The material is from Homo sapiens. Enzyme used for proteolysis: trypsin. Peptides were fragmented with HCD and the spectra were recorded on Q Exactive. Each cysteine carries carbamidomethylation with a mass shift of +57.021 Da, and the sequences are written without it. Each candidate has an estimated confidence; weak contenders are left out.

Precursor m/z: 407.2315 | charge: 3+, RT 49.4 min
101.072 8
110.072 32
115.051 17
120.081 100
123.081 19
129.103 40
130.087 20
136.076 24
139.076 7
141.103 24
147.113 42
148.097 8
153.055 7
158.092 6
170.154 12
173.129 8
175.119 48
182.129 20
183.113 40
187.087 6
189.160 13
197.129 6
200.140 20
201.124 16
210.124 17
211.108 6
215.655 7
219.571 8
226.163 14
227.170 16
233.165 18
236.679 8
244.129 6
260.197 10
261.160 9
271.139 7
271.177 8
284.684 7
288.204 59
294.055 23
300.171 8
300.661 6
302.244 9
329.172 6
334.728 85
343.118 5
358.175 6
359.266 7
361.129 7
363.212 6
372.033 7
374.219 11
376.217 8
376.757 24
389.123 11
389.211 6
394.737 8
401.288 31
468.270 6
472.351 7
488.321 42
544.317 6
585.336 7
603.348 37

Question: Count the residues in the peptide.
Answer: Its length is 9 residues.

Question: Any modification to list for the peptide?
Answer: Yes, it bears a diglycine remnant of ubiquitin on K4.

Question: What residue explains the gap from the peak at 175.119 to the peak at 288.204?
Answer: Gap: 113.085 | Match: leucine or isoleucine (L/I) | Residue mass: 113.084

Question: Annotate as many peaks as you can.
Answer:
y1	175.119
y2	288.204
y3	401.288
y4	488.321
y5	603.348
y1-17	158.092
y2-17	271.177
y5-18	585.336
b2-18	210.124
b2-17	211.108
b3-17	358.175
b4-18^2	300.171
b4-17^2	300.661
a1	101.072
a2	200.140
Imm-F	120.081

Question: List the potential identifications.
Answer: QVFK[GG]DSLIR (prob. 0.99)

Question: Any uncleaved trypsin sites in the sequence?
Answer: No missed sites.